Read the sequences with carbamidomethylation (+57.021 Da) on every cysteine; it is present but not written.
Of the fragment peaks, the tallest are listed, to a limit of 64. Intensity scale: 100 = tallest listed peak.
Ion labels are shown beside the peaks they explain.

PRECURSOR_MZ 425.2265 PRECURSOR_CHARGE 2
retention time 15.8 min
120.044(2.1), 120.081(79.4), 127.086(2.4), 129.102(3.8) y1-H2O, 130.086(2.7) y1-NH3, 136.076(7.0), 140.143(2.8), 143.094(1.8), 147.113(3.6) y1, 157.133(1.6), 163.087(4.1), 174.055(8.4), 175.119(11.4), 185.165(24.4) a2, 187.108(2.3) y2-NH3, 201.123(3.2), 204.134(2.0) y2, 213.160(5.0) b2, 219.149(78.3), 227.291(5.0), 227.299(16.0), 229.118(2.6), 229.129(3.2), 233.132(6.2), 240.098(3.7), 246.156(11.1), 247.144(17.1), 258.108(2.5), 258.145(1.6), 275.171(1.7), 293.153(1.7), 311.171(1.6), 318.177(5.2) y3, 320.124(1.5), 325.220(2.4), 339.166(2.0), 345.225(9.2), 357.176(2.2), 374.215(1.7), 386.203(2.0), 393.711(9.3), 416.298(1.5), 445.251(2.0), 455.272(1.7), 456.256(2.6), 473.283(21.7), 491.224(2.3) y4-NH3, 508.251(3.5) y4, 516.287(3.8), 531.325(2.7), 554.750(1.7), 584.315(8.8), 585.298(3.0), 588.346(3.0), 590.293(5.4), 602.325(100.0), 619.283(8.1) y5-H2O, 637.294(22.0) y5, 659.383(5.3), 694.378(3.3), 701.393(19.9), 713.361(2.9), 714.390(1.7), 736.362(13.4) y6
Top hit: IVEW[Trp->Kynurenin]NGK
Confidence: favoured
Observed mass: 848.438 Da

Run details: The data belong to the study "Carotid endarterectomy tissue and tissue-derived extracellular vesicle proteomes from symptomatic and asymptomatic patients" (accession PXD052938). Origin (species): Homo sapiens. Protease for the digest: trypsin. MS instrument: Orbitrap Exploris 480 | fragmentation: HCD.